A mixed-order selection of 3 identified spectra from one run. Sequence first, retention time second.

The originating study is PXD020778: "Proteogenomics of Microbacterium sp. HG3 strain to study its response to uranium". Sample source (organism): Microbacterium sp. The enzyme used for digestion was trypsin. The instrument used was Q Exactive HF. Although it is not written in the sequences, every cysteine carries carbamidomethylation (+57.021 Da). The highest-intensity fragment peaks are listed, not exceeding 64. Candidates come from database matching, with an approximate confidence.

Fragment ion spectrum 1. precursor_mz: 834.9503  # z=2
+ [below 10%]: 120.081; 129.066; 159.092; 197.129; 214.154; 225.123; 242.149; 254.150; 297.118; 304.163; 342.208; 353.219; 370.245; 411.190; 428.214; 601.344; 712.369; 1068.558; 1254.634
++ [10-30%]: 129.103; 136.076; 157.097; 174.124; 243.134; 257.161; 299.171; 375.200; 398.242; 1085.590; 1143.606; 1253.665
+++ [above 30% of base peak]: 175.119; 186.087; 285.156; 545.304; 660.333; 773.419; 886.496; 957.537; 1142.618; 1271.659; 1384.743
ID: VGQLQ(deam)GQALLDGLAER
Est. probability: 0.98
Annotated peaks:
129.10 a2
157.10 b2
175.12 y1
186.09 int GQ
214.15 int QL-CO
242.15 int QL
243.13 int LQ(deam)
257.16 a3
285.16 b3
299.17 int GQL
304.16 y2
370.25 a4
375.20 y3
398.24 b4
428.21 int GQLQ(deam)
545.30 y5
660.33 y6
712.37 b7
773.42 y7
886.50 y8
957.54 y9
1068.56 y10-NH3
1085.59 y10
1142.62 y11
1254.63 y12-NH3
1271.66 y12
1384.74 y13
RT (min): 82.3

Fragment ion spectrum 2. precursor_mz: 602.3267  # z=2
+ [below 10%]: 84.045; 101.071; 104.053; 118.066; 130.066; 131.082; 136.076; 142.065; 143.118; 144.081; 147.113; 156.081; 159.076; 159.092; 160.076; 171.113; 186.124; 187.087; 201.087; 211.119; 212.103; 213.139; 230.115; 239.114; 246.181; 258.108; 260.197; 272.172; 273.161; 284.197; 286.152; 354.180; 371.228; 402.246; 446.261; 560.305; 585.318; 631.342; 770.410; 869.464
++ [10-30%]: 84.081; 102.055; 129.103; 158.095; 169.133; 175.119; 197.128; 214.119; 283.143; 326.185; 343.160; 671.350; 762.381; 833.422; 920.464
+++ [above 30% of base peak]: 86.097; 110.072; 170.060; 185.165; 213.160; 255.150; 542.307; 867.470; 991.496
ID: LVASAMANAQ(deam)VK
Est. probability: 0.90
Other possibilities: LVASAMAN(deam)AQVK, 0.05
The peaks do not settle the modification site.
Annotated peaks for the leading candidate:
84.08 Imm-K-NH3
86.10 Imm-L/I
104.05 Imm-M
129.10 y1-H2O
147.11 y1
185.17 a2
212.10 int ASA-H2O
213.16 b2
230.12 int ASA
246.18 y2
284.20 b3
371.23 b4
446.26 y4
560.31 y5
631.34 y6
762.38 y7
833.42 y8
991.50 y10
RT (min): 33.4

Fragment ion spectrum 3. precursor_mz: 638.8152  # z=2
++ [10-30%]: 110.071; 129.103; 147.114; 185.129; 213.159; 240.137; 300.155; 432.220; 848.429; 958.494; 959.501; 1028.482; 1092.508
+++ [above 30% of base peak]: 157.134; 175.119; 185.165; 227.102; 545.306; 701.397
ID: LADEM(ox)GVLQER
Est. probability: 0.99
Annotated peaks:
157.13 a2
175.12 y1
185.13 b2
185.17 int VL-CO
213.16 int VL
300.16 b3
432.22 y3
545.31 y4
701.40 y6
848.43 y7
1092.51 y9
RT (min): 32.3